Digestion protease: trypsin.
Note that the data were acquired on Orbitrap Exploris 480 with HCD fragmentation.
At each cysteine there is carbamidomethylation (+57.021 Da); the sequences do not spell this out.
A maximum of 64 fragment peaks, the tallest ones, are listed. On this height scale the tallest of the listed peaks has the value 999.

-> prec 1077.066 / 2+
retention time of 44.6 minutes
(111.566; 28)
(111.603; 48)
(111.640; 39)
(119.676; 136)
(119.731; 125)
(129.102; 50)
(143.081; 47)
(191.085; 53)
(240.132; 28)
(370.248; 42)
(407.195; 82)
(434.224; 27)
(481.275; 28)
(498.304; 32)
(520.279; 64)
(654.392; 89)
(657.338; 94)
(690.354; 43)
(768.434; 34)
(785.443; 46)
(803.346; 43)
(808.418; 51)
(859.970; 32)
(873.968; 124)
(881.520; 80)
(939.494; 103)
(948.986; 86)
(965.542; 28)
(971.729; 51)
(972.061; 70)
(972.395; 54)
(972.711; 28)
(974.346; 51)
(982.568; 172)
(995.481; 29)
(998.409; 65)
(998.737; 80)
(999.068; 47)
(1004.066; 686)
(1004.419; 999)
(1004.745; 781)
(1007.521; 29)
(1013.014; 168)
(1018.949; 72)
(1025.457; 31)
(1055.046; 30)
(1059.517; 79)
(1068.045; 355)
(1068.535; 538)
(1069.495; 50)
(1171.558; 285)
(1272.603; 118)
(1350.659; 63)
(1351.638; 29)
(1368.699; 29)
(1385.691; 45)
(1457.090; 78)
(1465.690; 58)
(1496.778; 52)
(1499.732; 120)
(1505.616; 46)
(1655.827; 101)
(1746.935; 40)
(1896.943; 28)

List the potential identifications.
1. KQLQGVNLTPCEKHIMEK [high, 99%]

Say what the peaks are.
mz,ion
1171.558,y9
982.568,b9
1013.014,y17^2
873.968,b15^2
1499.732,y12
1272.603,y10
939.494,b16^2
1655.827,y14
657.338,y5
654.392,b6
948.986,y16^2
407.195,y3
881.520,b8
520.279,y4
1496.778,b13
808.418,b14-18^2
129.102,y1-18
1385.691,y11
370.248,b3
1746.935,b15
768.434,b7
498.304,b4
1368.699,b12
481.275,b4-17
240.132,b2-17
965.542,b9-17
Probable co-eluting peptide: ESAQSGKDNTQGFLQQTGEK [z=2] - y4 434.224, y9 1007.521, y12 1350.659, y13 1465.690